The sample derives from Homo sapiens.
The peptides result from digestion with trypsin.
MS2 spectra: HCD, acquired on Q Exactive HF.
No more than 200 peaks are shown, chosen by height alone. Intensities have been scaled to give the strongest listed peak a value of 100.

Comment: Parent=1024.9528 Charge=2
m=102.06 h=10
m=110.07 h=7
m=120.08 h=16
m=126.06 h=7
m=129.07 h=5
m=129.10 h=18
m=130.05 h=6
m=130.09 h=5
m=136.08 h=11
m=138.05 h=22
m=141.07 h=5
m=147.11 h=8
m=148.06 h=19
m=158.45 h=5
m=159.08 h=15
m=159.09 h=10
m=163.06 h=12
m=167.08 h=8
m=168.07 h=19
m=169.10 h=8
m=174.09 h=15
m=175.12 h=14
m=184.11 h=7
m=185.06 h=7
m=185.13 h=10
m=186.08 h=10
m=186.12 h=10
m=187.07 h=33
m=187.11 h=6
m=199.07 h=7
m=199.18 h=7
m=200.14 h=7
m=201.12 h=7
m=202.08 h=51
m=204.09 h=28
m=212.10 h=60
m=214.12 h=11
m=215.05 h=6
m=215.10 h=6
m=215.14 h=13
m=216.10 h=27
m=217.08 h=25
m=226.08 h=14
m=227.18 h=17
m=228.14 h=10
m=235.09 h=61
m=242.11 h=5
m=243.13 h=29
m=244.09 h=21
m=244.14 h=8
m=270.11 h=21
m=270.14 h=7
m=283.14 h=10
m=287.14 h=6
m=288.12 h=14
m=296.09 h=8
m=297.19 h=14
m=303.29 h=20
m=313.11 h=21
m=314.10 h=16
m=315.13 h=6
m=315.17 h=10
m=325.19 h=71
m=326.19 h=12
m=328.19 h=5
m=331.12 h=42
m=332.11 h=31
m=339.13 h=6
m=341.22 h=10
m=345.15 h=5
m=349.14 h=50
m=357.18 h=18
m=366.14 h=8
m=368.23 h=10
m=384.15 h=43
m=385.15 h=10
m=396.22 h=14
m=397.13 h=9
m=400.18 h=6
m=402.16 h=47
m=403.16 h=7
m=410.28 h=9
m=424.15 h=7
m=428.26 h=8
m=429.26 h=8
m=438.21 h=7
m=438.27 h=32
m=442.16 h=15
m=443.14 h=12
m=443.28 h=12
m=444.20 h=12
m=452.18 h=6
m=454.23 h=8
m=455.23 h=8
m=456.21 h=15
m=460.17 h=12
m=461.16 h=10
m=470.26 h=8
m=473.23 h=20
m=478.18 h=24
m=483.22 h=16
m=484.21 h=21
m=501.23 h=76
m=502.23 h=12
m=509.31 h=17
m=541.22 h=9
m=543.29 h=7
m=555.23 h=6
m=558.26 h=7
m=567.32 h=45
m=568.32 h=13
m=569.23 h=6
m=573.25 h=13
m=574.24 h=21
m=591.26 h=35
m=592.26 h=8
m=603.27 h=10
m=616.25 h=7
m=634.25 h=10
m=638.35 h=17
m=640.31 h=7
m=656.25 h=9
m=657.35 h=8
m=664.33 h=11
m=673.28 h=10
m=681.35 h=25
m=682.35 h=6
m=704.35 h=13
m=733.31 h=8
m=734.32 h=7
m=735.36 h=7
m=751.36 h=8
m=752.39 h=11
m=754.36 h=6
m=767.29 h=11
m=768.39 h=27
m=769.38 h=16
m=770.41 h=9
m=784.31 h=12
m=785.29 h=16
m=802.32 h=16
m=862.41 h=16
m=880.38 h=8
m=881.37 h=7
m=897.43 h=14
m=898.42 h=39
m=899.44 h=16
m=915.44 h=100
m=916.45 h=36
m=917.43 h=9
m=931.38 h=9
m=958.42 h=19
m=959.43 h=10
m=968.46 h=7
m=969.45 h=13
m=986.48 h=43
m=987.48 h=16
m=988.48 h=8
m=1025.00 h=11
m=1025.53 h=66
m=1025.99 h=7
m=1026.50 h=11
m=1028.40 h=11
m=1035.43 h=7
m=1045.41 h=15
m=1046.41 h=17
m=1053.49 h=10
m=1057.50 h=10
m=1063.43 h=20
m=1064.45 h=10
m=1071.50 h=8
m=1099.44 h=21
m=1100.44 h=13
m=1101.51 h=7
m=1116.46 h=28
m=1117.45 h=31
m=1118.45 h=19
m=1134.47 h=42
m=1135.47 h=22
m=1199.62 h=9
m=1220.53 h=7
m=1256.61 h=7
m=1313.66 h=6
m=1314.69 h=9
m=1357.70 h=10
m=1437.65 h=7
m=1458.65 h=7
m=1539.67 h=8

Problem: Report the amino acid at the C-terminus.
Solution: Glutamate (E)

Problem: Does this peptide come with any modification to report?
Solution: Modifications to report: none.

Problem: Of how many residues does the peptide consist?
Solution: 20 residues long.

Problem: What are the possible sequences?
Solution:
#1 DATNVGDEGGFAPNILENSE (99%)

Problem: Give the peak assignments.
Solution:
y1 148.06
y2 235.09
y3 349.14
y4 478.18
y5 591.26
y6 704.35
y8 915.44
y9 986.48
b2 187.07
b3 288.12
b4 402.16
b5 501.23
b6 558.26
b7 673.28
b8 802.32
b11 1063.43
b12 1134.47
b15 1458.65
y1-H2O 130.05
y2-H2O 217.08
y3-H2O 331.12
y3-NH3 332.11
y4-H2O 460.17
y5-H2O 573.25
y5-NH3 574.24
y8-H2O 897.43
y8-NH3 898.42
y9-H2O 968.46
y9-NH3 969.45
b3-H2O 270.11
b4-H2O 384.15
b5-H2O 483.22
b5-NH3 484.21
b6-NH3 541.22
b7-NH3 656.25
b8-H2O 784.31
b8-NH3 785.29
b11-H2O 1045.41
b11-NH3 1046.41
b12-H2O 1116.46
b12-NH3 1117.45
a2 159.08
a5 473.23
a11 1035.43
int(AP) 169.10
int(NS-CO) 174.09
int(PN-CO) 184.11
int(NV-CO) 186.12
int(IL-CO) 199.18
int(NI-CO) 200.14
int(NS) 202.08
int(PN) 212.10
int(NV) 214.12
int(LE-CO) 215.14
int(TN) 216.10
int(EN-H2O) 226.08
int(IL) 227.18
int(NI) 228.14
int(LE) 243.13
int(EN) 244.09
int(APN) 283.14
int(ATN) 287.14
int(TNV) 315.17
int(PNI) 325.19
int(NIL) 341.22
int(LEN) 357.18
int(APNI) 396.22
int(PNIL) 438.27
int(NILE) 470.26
int(PNILE) 567.32
int(PNILEN) 681.35
imm. E 102.06
imm. F 120.08
int(LE)+i 244.14
int(PNI)+i 326.19
b4+i 403.16
b5+i 502.23
int(PNILE)+i 568.32
y5+i 592.26
y8+i 916.45
y9+i 987.48
y9+2i 988.48
b12-NH3+i 1118.45
b12+i 1135.47

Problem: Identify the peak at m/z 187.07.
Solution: Ion b2 is the peak at m/z 187.07: the first 2 residues (DA), charge 1+.